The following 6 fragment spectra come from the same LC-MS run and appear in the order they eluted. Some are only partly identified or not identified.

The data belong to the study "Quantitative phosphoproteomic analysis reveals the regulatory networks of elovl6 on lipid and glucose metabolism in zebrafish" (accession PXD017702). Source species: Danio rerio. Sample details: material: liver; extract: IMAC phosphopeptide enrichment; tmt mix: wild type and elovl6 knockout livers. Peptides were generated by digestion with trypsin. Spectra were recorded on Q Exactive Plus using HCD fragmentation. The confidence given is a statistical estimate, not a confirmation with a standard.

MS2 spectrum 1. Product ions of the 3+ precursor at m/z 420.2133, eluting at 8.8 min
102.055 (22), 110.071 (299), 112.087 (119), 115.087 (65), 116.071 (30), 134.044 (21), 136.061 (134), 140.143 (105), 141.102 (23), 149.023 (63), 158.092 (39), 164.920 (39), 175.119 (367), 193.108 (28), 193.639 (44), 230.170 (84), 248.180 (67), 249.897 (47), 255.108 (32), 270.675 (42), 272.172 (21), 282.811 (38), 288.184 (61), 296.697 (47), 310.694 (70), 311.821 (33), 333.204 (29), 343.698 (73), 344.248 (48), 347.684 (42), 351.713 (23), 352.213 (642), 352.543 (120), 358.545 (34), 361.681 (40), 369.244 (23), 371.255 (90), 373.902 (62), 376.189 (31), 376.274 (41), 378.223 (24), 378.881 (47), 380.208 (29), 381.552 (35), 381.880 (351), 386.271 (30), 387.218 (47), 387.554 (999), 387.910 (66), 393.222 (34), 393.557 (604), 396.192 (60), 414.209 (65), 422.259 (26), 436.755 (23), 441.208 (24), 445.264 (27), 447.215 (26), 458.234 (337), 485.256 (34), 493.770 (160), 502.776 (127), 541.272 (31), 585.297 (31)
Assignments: y1 +R = 175.119, y4 +PAD = 458.234, b1 +(+229.16)-R = 386.271, b1++ = 193.639, b3++ +PH = 310.694, y1-NH3 = 158.092, y4-NH3 = 441.208, y5-H3PO4 = 541.272, b4-H3PO4++ = 352.213, b7-H3PO4++ = 493.770, p-H3PO4+++ = 387.554, p-H2O+++ = 414.209, imm(H) = 110.071, imm(R-NH3) = 112.087, tag ion = 230.170
Call: (+229.16)-RPHT(+79.97)PADR
Certainty: tentative

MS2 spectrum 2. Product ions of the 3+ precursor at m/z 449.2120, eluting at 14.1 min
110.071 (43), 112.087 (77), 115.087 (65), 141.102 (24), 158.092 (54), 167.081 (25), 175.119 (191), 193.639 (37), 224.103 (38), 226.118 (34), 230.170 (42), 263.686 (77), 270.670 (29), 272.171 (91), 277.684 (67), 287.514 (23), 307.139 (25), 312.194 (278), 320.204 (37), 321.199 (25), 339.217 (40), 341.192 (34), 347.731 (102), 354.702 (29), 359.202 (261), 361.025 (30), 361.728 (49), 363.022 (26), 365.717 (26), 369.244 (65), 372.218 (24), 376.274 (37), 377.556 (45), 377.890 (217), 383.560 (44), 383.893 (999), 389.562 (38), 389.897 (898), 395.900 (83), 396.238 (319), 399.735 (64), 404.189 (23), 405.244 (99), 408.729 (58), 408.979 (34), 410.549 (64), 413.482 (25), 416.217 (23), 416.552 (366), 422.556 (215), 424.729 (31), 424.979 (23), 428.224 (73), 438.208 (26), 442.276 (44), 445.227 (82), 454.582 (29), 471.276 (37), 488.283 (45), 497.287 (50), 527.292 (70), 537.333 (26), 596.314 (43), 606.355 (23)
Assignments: y1 +R = 175.119, y3 +PS = 359.202, b1++ +(+229.16)-R = 193.639, b3++ +PA = 277.684, y1-NH3 = 158.092, y3-H2O = 341.192, y4-H3PO4 = 428.224, y5-H3PO4 = 527.292, b3-NH3 = 537.333, b4-H3PO4++ = 312.194, b5-H3PO4++ = 361.728, b6-H3PO4++ = 445.227, p-H3PO4+++ = 416.552, imm(R-NH3) = 112.087, tag ion = 230.170
Call: (+229.16)-RPAS(+79.97)VS(+79.97)PSR
Certainty: tentative

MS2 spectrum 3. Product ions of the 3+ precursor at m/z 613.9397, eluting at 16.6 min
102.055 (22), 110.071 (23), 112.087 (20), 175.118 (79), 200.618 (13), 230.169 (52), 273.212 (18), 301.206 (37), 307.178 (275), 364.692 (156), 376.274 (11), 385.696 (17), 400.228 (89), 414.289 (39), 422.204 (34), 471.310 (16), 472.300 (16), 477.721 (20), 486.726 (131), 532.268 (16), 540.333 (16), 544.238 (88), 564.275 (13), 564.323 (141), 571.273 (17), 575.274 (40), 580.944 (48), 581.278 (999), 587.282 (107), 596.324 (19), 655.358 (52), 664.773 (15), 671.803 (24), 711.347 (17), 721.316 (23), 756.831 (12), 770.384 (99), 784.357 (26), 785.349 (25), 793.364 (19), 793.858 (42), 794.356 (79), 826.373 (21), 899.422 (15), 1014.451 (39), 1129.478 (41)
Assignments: y1 +R = 175.118, y4 +PGA = 400.228, y4++ = 200.618, b1 +(+229.16)-A = 301.206, b3 +VA = 471.310, y14-H3PO4++ = 721.316, b4-H3PO4 = 540.333, a1 = 273.212, p-H3PO4+++ = 581.278, imm(R-NH3) = 112.087, tag ion = 230.169
Call: (+229.16)-AVAS(+79.97)GLGGY(+79.97)M(+15.99)QPGAR
Certainty: tentative

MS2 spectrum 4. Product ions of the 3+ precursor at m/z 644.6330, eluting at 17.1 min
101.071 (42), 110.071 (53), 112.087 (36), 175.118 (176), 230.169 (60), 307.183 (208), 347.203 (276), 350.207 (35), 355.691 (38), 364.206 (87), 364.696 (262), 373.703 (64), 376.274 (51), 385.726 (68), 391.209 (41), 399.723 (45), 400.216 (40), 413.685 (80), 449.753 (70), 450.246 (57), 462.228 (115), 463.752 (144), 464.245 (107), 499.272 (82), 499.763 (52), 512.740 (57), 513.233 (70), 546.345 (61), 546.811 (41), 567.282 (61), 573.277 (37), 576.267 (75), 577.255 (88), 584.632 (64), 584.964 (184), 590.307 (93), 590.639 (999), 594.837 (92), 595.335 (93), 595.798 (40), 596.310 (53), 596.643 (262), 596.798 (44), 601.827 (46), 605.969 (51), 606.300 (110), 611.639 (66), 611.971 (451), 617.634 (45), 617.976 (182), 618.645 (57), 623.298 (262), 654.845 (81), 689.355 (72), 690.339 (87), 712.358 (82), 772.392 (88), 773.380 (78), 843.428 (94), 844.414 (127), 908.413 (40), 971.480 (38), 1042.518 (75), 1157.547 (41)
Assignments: no assignments
Call: unknown

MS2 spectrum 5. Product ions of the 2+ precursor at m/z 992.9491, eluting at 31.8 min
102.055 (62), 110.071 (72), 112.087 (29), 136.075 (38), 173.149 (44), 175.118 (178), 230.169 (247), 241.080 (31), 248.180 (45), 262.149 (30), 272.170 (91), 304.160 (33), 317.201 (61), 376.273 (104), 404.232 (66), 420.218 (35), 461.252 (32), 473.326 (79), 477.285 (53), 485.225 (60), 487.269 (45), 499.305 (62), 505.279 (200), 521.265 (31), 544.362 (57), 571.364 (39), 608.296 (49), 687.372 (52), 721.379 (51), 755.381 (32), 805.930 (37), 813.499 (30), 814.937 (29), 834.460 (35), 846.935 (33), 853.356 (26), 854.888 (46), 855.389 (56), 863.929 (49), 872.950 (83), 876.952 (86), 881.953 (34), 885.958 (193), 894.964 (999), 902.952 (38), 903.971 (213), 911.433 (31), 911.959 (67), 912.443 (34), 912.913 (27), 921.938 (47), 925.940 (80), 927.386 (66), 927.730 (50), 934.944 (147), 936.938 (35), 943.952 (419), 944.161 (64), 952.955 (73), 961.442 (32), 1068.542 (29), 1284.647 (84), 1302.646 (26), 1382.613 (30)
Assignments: y1 +R = 175.118, y2 +S = 262.149, y4 +GT = 420.218, y5 +T = 521.265, y6 +S = 608.296, y7 +L = 721.379, y8 +I = 834.460, b1 +(+229.16)-S = 317.201, b2 +S = 404.232, b3 +T = 505.279, y13-H3PO4 = 1382.613, b3-H2O = 487.269, a3 = 477.285, p-H3PO4++ = 943.952, imm(R-NH3) = 112.087, tag ion = 230.169
Call: (+229.16)-SSTPS(+79.97)TNS(+79.97)ILSTGTSR
Certainty: tentative
Could also be: (+229.16)-SSTPS(+79.97)T(+79.97)NSILSTGTSR (speculative); (+229.16)-SSTPST(+79.97)NS(+79.97)ILSTGTSR (speculative)

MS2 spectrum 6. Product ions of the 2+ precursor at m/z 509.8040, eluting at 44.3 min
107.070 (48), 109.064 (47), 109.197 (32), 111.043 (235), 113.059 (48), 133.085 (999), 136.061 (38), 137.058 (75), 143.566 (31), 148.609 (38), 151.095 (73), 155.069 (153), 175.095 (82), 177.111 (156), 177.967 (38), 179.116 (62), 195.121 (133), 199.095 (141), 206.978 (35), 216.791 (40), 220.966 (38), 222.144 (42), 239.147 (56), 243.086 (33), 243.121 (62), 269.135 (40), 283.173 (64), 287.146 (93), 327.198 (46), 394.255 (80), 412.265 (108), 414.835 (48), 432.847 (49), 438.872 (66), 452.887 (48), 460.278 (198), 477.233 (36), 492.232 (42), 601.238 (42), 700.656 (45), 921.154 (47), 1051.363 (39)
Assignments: no assignments
Call: no reliable match